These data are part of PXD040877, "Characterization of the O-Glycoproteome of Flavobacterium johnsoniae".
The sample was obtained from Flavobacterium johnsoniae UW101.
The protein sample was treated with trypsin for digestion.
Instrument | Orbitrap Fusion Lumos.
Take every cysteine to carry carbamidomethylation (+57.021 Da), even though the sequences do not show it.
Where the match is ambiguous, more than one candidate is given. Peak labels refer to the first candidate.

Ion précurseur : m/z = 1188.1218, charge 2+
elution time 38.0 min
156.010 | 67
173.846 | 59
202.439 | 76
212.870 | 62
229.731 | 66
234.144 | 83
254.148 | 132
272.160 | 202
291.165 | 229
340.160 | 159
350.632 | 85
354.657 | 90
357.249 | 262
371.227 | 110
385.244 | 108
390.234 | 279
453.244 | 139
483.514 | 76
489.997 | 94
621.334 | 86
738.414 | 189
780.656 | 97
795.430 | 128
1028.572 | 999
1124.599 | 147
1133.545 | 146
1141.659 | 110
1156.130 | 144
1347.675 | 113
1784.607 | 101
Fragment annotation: 234.14 [y2], 291.17 [y3], 390.23 [y4], 1028.57 [y11], 1141.66 [y12], 272.16 [b3], 385.24 [b4], 1133.55 [b11], 1347.68 [b13], 254.15 [b3-H2O], 357.25 [a4], 1156.13 [precursor-CH4SO^2+], 340.16 [int PGAN], 371.23 [int TGIV], 453.24 [int PGANI]
Best candidate: ITGIVSDDKGM[Oxidation]TIPGANISVVGSK (confidence 90%)
Formula: C101H175N27O36S
Precursor mass error: -5.2 ppm
Explained intensity: 69%
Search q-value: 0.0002
Source protein: SusC-like TonB-dependent receptor (Fjoh_4951, A5FA22)
Location: 37-60
Order not fixed by the main ion series: I1-G3, V5-M11, P14-V20, S23-K24